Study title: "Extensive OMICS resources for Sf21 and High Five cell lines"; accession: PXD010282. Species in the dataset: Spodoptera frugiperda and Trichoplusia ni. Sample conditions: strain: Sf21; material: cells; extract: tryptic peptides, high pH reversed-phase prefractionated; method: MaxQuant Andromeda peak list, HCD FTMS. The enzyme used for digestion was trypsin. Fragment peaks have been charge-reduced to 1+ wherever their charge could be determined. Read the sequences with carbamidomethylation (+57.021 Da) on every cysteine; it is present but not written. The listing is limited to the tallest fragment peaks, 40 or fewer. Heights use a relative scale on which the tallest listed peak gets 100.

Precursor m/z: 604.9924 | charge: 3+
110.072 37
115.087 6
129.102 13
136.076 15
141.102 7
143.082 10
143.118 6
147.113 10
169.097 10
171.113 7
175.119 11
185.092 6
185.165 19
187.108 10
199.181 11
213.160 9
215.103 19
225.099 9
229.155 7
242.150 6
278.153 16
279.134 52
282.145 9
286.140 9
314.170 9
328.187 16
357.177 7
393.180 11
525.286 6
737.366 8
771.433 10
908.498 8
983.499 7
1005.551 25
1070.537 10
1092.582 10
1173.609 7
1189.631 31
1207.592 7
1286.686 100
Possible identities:
1. VDVAAAPPSPHTSRPTPL | 99%
Modifications: none; Elemental formula: C80H129N23O25; Backbone bonds with an ion: 9 of 17; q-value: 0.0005; Neutral mass: 1811.955 Da
Peaks accounted for: y2 (229.155); y7 (771.433); y8 (908.498); y9 (1005.551); y10 (1092.582); y11 (1189.631); y12 (1286.686); b2 (215.103); b3 (314.170); a2 (187.108); int. AA-CO (115.087); int. AP-CO (141.102); int. AA (143.082); int. VA-CO (143.118); int. AP (169.097); int. VA (171.113); int. PS (185.092); int. VAA (242.150); int. PPS (282.145); int. DVA (286.140); int. DVAA (357.177); immonium H (110.072)